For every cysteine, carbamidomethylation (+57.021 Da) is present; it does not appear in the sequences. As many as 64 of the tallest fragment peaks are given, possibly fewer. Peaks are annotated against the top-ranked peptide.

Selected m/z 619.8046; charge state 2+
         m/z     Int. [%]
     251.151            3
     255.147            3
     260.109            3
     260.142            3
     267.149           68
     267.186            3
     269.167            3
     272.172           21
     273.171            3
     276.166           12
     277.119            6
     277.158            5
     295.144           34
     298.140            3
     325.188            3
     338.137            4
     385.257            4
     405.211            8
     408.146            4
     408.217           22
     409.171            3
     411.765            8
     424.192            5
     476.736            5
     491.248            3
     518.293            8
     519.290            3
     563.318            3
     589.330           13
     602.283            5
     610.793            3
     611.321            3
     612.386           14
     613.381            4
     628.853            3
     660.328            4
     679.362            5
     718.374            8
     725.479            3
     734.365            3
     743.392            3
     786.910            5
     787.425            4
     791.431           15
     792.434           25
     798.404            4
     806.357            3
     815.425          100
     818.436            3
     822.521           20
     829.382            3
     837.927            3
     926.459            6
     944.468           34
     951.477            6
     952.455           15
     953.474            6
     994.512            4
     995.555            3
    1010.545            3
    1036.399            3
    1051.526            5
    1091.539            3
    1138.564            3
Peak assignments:
  276.17 y2
  405.21 y3
  518.29 y4
  589.33 y5
  718.37 y6
  815.43 y7
  408.22 y7^2
  944.47 y8
  1091.54 y9
  295.14 b2
  798.40 y7-17
  926.46 y8-18
  267.15 a2
  277.12 internal FE
  298.14 internal PEA
Sequence: FFEPEALETR 0.99
PTMs: none | Molecular formula: C57H83N13O18 | Calculated mass: 1237.5979 Da | Precursor error: -2.6 ppm | Intensity explained: 55% | Protein: Lipoprotein (MXAN_1965, Q1DAX3) | Position in protein: 155-164 | Species: Myxococcus xanthus | Observed mass: 1237.595 Da

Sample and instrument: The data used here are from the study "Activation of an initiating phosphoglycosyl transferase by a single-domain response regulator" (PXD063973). The sample was sourced from Myxococcus xanthus DK 1622. Conditions of this sample: strain: DK1622 background; material: cells. Digest: trypsin. Instrument: Orbitrap Exploris 480; fragmentation: HCD.